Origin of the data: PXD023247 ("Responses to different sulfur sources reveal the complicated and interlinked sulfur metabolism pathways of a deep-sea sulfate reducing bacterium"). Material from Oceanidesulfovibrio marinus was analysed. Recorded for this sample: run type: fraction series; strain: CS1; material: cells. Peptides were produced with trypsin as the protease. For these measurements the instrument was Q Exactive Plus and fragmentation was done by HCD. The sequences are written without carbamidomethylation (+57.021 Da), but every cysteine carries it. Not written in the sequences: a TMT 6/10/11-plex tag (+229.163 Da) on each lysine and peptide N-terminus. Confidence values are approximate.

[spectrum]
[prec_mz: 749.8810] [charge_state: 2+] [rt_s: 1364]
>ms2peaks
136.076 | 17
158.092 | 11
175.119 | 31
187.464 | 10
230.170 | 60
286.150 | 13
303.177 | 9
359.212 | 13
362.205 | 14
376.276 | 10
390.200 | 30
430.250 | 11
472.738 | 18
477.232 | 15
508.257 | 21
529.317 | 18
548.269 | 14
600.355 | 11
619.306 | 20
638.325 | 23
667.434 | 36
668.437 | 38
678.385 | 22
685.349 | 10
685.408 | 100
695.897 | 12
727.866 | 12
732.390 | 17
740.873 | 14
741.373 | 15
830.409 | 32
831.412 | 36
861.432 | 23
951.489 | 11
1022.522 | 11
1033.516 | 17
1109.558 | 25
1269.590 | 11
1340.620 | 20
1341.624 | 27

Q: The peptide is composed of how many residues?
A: Residue count: 12.

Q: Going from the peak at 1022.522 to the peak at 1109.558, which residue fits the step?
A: Measured gap 87.036 versus residue mass 87.032: a match to serine (S).

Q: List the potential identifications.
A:
1. CSAALETAYAGR	confident, 99%

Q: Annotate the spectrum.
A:
intact tag	230.170
y1	175.119
b1	390.200
y11	1109.558
b6	861.432
y6	638.325
b4	619.306
imm(Y)	136.076
b8	1033.516
b5	732.390
b2	477.232
precursor-NH3(2+)	741.373
precursor-H2O(2+)	740.873
a1	362.205
b3	548.269
y3-NH3	286.150
y1-NH3	158.092
y9	951.489
y10	1022.522
y3	303.177

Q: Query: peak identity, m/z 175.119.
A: The peak at m/z 175.119 is the ion y1, which here means the last residue (R), charge 1+.

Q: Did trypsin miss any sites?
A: The peptide contains none.

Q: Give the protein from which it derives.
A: Precorrin-3B C(17)-methyltransferase (cobJ, A0ABX6NGY0), residues 63 to 74.